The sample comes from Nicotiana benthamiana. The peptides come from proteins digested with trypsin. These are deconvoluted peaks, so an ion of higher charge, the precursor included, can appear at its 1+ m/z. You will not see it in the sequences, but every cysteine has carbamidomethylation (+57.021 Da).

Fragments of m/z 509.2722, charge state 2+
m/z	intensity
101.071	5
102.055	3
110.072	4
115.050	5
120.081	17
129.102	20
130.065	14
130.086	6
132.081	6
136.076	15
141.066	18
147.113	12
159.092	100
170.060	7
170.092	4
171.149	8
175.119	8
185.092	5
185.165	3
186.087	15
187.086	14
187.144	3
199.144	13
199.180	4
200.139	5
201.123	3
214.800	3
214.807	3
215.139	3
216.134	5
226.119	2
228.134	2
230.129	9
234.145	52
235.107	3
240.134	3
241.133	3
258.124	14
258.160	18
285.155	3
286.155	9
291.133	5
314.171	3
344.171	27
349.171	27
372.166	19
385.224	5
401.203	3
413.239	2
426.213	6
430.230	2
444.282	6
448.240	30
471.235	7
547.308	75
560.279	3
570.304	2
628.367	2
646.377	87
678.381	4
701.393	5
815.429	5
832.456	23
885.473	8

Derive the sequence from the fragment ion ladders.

Precursor m/z = 509.2722, charge = 2+, neutral mass = 1016.530 Da.

y series from the C-terminal end, starting value H2O + H+ (19.018):
y1 147.113: +128.095 = K
y2 234.145: +87.032 = S
y3 349.171: +115.026 = D
y4 448.240: +99.069 = V
y5 547.308: +99.068 = V
y6 646.377: +99.069 = V
y7 832.456: +186.079 = W
Remainder from the last y ion to MH+: 185.08 = a gap that may be A + N, or G + Q (this step gives no order)

b-ion series, N-terminus onward, starting at 1.007 (a proton):
b? 115.050: +114.043 = possibly N, or G + G
b? 186.087: +71.037 = A
b? 372.166: +186.079 = W
b? 471.235: +99.069 = V
b? 570.304: +99.069 = V

Putting the steps together: (114.043 Da)AWVVVDSK. This is not a full sequence.

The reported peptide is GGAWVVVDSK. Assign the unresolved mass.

- GG: calculated 114.043, observed 114.043
Whole peptide: calculated 1016.529 Da, measured 1016.530.

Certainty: 99%
Explained peaks:
b2	115.050
y1-18	129.102
y1-17	130.086
y1	147.113
immonium W	159.092
internal-VV-28	171.149
b3	186.087
internal-VV	199.144
y2-18	216.134
internal-AW-28	230.129
y2	234.145
internal-AW	258.124
internal-WV-28	258.160
internal-WV	286.155
internal-VVD	314.171
a4	344.171
y3	349.171
b4	372.166
internal-WVV	385.224
internal-VVDS	401.203
internal-VVVD	413.239
y4-18	430.230
y4	448.240
b5	471.235
y5	547.308
b6	570.304
y6-18	628.367
y6	646.377
y7-17	815.429
y7	832.456